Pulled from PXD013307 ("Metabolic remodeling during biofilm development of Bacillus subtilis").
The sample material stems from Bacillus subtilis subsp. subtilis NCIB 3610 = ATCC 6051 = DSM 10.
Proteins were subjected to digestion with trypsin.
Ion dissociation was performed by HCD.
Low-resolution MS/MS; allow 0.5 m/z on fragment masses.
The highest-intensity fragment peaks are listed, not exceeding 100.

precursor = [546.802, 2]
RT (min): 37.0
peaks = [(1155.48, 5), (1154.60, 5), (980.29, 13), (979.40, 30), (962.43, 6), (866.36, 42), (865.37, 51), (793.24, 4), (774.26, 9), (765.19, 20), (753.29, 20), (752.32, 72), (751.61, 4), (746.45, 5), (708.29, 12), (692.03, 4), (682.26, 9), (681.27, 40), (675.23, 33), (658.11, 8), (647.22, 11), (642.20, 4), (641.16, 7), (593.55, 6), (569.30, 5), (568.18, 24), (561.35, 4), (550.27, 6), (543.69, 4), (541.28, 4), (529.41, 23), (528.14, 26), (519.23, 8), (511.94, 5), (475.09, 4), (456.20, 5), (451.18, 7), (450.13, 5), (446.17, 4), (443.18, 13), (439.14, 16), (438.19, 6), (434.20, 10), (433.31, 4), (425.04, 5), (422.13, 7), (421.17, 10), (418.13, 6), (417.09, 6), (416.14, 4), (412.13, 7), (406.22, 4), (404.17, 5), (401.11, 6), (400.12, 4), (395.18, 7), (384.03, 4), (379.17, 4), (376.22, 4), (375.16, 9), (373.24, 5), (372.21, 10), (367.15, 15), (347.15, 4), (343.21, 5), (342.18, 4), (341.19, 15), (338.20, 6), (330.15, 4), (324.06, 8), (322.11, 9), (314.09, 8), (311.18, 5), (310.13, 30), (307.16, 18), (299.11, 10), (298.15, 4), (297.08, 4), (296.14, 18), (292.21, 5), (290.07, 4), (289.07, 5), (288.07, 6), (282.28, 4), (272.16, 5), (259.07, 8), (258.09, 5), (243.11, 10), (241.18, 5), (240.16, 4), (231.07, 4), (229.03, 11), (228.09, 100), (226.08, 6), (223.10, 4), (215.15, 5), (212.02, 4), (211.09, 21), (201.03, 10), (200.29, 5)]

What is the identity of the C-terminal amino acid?
Lysine, K.

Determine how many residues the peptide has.
9 residues long.

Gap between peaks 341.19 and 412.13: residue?
A residue mass of 71.04, that of alanine (A), matches the observed gap of 70.94.

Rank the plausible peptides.
- INIAIEEYK (very high, 99%)

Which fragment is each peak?
b2-17 (211.09); b2 (228.09); y2 (310.13); b3-17 (324.06); b3 (341.19); b4-17 (395.18); b4 (412.13); y3-18 (421.17); y3 (439.14); y4-18 (550.27); y4 (568.18); y4 M+1 (569.30); y5 (681.27); y5 M+1 (682.26); y6 (752.32); y6 M+1 (753.29); y7 (865.37); y8-17 (962.43); y8 (979.40); y8 M+1 (980.29)

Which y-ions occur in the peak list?
y2, y3, y4, y5, y6, y7 and y8.

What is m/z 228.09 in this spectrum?
Identity of m/z 228.09: b2 - the first 2 residues (IN), charge 1+.